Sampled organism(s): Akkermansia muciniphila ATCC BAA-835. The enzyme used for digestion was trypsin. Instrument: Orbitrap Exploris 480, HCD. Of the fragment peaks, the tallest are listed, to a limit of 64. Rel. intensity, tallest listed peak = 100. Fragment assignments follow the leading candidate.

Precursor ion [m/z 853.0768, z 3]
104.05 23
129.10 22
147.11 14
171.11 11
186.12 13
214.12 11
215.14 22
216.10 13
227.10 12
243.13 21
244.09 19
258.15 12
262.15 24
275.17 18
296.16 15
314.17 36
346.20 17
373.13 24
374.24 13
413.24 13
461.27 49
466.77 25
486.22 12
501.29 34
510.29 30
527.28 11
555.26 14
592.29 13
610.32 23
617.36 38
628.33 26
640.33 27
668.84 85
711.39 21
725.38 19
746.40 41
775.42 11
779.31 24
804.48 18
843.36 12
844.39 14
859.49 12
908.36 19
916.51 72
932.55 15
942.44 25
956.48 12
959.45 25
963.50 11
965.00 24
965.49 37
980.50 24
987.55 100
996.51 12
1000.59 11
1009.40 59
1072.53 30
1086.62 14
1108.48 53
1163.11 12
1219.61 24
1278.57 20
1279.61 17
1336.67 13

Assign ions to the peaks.
262.15 y2 +SR, 779.31 y7, 908.36 y8 +E, 1009.40 y9 +T, 1108.48 y10 +V, 1278.57 y12 +GI, 346.20 b6²⁺, 804.48 b7 +L, 932.55 b8 +Q, 466.77 b8²⁺, 510.29 b9²⁺ +S, 640.33 b11²⁺ +ME, 1336.67 b12 +G, 668.84 b12²⁺, 725.38 b13²⁺ +I, 501.29 b9-H2O²⁺, 104.05 M immonium

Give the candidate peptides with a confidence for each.
RLVHNALQSMEGIVTESEEGDSR
Confidence: probable, 90%
Runners-up: -
Apparently also in the isolation window: EIAVNTPPSAMASSNVAGLEGVSVQK, 3+, precursor 852.77. Ions: 147.11 y1, 243.13 b2, 275.17 y2, 314.17 b3, 374.24 y3, 413.24 b4, 461.27 y4, 527.28 b5, 617.36 y6, 628.33 b6, 746.40 y7, 859.49 y8, 916.51 y9, 980.50 b10, 987.55 y10, 1086.62 y11